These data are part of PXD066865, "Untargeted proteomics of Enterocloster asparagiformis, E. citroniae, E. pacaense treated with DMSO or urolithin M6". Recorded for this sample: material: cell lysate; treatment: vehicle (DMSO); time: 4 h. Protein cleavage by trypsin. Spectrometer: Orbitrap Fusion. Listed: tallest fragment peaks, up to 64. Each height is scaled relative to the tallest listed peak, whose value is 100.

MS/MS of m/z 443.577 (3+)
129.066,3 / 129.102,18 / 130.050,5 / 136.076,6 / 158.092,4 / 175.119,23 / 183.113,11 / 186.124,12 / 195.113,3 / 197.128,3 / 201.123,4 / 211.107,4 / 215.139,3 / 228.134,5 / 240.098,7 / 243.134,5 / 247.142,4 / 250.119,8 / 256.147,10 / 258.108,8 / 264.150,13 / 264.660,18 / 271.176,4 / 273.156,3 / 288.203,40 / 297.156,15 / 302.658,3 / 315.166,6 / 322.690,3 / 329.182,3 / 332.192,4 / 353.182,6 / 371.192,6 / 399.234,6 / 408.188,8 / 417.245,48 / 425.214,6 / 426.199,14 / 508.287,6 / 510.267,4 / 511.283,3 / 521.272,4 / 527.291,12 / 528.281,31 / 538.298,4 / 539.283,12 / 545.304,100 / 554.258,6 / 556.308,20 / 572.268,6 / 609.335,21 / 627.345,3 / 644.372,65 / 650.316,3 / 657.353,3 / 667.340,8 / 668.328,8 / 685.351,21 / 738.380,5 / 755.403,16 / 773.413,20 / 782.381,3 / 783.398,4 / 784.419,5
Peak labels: y1 at 175.119, y2 at 288.203, y3 at 417.245, y4 at 545.304, y4²⁺ at 273.156, y5 at 644.372, y5²⁺ at 322.690, y6 at 773.413, b2 at 186.124, b3 at 315.166, b5 at 556.308, b6 at 685.351, b7 at 784.419, y1-NH3 at 158.092, y2-NH3 at 271.176, y3-H2O at 399.234, y4-H2O at 527.291, y4-NH3 at 528.281, y4-H2O²⁺ at 264.150, y5-NH3 at 627.345, y6-H2O at 755.403, b3-H2O at 297.156, b4-H2O at 425.214, b4-NH3 at 426.199, b5-H2O at 538.298, b5-NH3 at 539.283, b6-H2O at 667.340, b6-NH3 at 668.328, a6 at 657.353, int. IE-CO at 215.139, int. VQ at 228.134, int. EQ-H2O at 240.098, int. IE at 243.134, int. EQ at 258.108, int. EQI-H2O at 353.182, int. EQI at 371.192
Likeliest peptide: GKEQIEVQELR
Conf.: 99%
Other contenders: n/a
Mods: none
Calculated monoisotopic mass: 1327.7096 Da
Intensity explained: 76%
Cleavages seen: 8 of 10
Protein match: Elongation factor G (ABID13_001107, A0A3E2VL23)
Position in protein: 359-369
Species: Enterocloster citroniae
Neutral mass: 1327.709 Da
Residues whose order the peaks leave open: G1-K2, Q4-I5